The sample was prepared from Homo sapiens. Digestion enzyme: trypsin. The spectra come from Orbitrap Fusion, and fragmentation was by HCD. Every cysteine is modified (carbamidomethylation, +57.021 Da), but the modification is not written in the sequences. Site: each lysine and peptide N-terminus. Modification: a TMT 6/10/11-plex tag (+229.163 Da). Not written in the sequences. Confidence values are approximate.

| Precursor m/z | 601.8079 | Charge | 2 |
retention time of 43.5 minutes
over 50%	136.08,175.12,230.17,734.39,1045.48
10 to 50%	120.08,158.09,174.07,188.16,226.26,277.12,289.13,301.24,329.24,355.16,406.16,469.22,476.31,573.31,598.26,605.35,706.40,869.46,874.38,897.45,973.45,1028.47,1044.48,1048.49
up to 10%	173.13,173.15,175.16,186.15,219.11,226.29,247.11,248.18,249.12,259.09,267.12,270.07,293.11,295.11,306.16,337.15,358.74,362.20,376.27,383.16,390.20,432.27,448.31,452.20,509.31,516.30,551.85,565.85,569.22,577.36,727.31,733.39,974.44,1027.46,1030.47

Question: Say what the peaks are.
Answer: Imm-F = 120.08, Imm-Y = 136.08, y1-NH3 = 158.09, y1 = 175.12, whole tag = 230.17, int FE-CO = 249.12, int EE = 259.09, int YM-CO = 267.12, int FE = 277.12, y2-NH3 = 289.13, int EY = 293.11, int YM = 295.11, a1 = 301.24, y2 = 306.16, b1 = 329.24, int FEE = 406.16, a2 = 448.31, y3-NH3 = 452.20, y3 = 469.22, b2 = 476.31, int FEEY = 569.22, a3 = 577.36, y4 = 598.26, b3 = 605.35, a4 = 706.40, b4 = 734.39, a5 = 869.46, y6 = 874.38, b5 = 897.45

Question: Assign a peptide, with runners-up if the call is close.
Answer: VFEEYMR
Assignment confidence: very high
Lower-ranked matches: none found

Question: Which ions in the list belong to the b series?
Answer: b1, b2, b3, b4 and b5.

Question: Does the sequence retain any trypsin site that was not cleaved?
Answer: None were missed.